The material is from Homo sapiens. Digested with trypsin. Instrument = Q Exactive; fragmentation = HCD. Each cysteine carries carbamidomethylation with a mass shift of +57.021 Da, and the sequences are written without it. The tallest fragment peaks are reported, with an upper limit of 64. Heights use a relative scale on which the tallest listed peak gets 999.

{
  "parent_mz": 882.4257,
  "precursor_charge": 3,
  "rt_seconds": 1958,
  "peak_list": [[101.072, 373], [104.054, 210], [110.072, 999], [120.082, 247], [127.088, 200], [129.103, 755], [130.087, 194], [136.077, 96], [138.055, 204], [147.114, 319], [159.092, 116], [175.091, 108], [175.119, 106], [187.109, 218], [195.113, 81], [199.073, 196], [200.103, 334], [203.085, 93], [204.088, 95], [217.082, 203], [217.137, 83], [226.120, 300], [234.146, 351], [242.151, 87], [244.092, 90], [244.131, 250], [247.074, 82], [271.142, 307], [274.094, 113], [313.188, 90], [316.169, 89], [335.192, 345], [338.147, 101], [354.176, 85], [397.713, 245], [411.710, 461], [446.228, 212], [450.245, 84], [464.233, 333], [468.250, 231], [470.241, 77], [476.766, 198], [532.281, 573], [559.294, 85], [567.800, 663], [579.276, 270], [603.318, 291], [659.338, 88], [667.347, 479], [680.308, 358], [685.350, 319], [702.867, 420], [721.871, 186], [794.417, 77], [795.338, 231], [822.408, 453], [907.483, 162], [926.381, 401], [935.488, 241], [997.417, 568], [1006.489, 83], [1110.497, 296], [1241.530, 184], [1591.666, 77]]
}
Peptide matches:
1) KDQLEAHIQAAQAMLAMDTDETSK (confidence 0.99)
Calculated monoisotopic mass: 2644.2473 Da | Error: +3.0 ppm | Explained intensity: 82% | Observed mass: 2644.255 Da | Residues the ladder does not order: K1-D2, Q3-A6, T19-D20
Peak identities:
- 110.072: imm(H)
- 129.103: y1-H2O
- 567.800: b10(2+)
- 532.281: b9(2+)
- 997.417: y9
- 667.347: b12(2+)
- 411.710: b7(2+)
- 822.408: b7
- 702.867: b13(2+)
- 926.381: y8
- 101.072: imm(Q)
- 680.308: y6
- 234.146: y2
- 335.192: y3
- 200.103: internal QA
- 464.233: y4
- 147.114: y1
- 685.350: b6
- 271.142: internal QAA
- 226.120: b2-H2O
- 1110.497: y10
- 603.318: b11(2+)
- 244.131: b2
- 935.488: b8
- 468.250: b8(2+)
- 795.338: y7
- 446.228: y4-H2O
- 104.054: imm(M)
- 217.082: internal DT
- 199.073: internal DT-H2O
- 130.087: y1-NH3
- 1241.530: y11
- 159.092: y3-H2O(2+)
- 175.091: internal AM-CO
- 338.147: internal EAH
- 203.085: internal AM
- 244.092: internal DQ
- 313.188: internal IQA
- 316.169: internal AML
- 242.151: internal QL
- 354.176: b3-H2O
- 559.294: b10-NH3(2+)
- 450.245: internal AHIQ
- 247.074: internal MD
- 794.417: a7